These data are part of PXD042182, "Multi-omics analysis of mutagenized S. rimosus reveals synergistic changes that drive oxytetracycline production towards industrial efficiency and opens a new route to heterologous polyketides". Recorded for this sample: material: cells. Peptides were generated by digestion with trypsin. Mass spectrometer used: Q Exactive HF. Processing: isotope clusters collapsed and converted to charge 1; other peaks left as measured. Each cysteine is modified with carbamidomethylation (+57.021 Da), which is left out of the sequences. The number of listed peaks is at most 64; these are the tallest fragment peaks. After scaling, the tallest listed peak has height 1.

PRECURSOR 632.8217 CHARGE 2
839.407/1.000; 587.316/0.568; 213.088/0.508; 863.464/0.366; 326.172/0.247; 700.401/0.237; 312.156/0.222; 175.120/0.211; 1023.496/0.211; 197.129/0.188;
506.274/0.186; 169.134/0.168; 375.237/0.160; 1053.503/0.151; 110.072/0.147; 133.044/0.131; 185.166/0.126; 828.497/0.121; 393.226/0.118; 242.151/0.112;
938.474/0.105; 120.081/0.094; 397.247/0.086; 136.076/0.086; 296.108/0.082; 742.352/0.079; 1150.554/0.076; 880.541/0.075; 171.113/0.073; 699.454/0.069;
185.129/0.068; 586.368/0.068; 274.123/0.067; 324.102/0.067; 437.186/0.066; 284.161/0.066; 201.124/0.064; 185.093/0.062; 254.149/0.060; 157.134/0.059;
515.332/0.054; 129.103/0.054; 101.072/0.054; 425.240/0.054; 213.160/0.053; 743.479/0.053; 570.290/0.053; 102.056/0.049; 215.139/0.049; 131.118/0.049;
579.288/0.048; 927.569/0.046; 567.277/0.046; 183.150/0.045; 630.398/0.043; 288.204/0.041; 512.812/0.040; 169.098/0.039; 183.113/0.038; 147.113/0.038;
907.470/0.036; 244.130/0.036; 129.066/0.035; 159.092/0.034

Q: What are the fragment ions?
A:
- y1+ +R, 175.120
- y3+ +LS, 375.237
- y5+ +PD, 587.316
- y6+ +L, 700.401
- y7+ +Y, 863.464
- y8+ +C, 1023.496
- b2+ +GA, 129.066
- b3+ +L, 242.151
- y5-NH3+, 570.290
- a2+, 101.072
- int LPD, 326.172
- int LCY, 437.186
- immonium C(cam), 133.044
- immonium Y, 136.076

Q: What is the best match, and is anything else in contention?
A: GALCYLPDLSR (99%)

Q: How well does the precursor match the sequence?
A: Theoretical m/z = 632.8214, thus error = +0.5 ppm.

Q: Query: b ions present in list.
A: b2 and b3.

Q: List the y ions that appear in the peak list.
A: y1, y3, y5, y6, y7 and y8.